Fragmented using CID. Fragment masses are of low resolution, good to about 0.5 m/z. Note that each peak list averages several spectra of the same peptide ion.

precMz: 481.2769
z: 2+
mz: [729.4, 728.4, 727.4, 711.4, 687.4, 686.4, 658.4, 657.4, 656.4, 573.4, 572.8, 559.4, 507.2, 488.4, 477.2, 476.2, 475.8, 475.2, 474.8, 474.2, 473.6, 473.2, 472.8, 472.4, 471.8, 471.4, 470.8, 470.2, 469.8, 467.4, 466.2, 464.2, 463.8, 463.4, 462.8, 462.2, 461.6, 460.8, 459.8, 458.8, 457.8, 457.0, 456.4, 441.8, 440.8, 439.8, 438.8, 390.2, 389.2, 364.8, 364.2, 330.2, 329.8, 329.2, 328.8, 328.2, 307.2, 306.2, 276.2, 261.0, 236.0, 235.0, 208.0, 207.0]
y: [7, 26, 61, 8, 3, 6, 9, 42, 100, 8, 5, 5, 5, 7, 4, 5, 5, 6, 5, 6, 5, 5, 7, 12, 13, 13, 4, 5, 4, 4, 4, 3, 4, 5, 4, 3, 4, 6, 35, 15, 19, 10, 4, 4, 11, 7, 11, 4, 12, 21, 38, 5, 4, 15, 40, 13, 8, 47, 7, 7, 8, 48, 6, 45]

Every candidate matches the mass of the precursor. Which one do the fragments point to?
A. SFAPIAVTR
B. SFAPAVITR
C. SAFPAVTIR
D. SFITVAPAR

B, SFAPAVITR. Counting the matched b and y ions gives 9 for A, 13 for B, 8 for C and 5 for D.

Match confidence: very high
Peak identities:
mz,ion
656.4,y6
727.4,y7
235.0,b2
306.2,b3
207.0,a2
657.4,y6 iso1
328.8,y6^2+
364.2,y7^2+
728.4,y7 iso1
389.2,y3
573.4,b6
276.2,y2
474.2,b5
686.4,b7
559.4,y5
390.2,y3 iso1
687.4,b7 iso1